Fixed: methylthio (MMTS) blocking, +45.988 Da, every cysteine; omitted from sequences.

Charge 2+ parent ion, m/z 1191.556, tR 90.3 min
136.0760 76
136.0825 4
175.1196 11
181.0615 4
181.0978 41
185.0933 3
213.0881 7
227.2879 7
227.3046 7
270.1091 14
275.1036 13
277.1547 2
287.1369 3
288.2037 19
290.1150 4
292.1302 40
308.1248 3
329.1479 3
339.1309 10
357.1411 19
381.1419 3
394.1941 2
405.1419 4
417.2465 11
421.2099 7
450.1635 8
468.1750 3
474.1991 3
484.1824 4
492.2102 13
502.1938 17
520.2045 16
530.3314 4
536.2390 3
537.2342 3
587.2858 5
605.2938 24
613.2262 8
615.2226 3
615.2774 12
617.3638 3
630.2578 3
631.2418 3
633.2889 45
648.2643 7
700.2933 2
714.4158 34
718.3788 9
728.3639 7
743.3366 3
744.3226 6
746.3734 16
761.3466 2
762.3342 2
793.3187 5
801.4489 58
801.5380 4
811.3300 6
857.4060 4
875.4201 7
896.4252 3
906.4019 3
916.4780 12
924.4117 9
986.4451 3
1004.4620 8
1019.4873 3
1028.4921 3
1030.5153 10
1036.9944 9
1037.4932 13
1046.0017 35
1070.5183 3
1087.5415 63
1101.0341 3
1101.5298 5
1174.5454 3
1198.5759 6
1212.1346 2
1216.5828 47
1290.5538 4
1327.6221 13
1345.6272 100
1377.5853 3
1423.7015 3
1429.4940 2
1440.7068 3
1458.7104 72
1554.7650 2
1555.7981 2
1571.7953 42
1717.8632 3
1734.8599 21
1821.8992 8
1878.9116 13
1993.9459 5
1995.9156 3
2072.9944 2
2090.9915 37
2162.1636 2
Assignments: immonium Y 136.08 | y1 175.12 | SP internal 185.09 | PD internal 213.09 | PDG internal 270.11 | b2-NH3 275.10 | YL internal 277.15 | y2 288.20 | GSY-H2O internal 290.12 | b2 292.13 | GSY internal 308.12 | PDGS internal 357.14 | y3 417.25 | GSYL internal 421.21 | PDGSY internal 520.20 | y4 530.33 | y5 617.36 | b6-H2O 630.26 | b6-NH3 631.24 | PDGSYL internal 633.29 | b6 648.26 | y6 714.42 | b7-H2O 793.32 | y7 801.45 | b7 811.33 | b8-H2O 906.40 | y8 916.48 | b8 924.41 | b9-H2O 1019.49 | y9 1030.52 | y19-H2O 2+ 1036.99 | b9 1037.49 | y19 2+ 1046.00 | y10-NH3 1070.52 | y10 1087.54 | y20-H2O 2+ 1101.03 | y20-H2O 2+ iso1 1101.53 | y11-H2O 1198.58 | y11 1216.58 | y12-H2O 1327.62 | y12 1345.63 | y13-H2O 1440.71 | y13 1458.71 | y14-NH3 1554.77 | y14 1571.80 | y15 1734.86 | y16 1821.90 | y17 1878.91 | y18 1993.95 | y19-H2O 2072.99 | y19 2090.99
Peptide: YQPDGSYLIEEGNDSPSLELR, high, 99%
Intensity explained: 76%; Measured neutral mass: 2381.097 Da; Residues whose order the peaks leave open: Y1-Q2

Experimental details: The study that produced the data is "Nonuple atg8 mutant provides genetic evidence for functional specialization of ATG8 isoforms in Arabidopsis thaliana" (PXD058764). The sample analysed here came from Arabidopsis thaliana. The sample: strain: Col-0; material: seedlings, 7-day-old; extract: streptavidin pull-down of biotinylated proteins, on-bead trypsin digest. Proteins were proteolysed with trypsin. Instrument and fragmentation method: Orbitrap Exploris 480, HCD.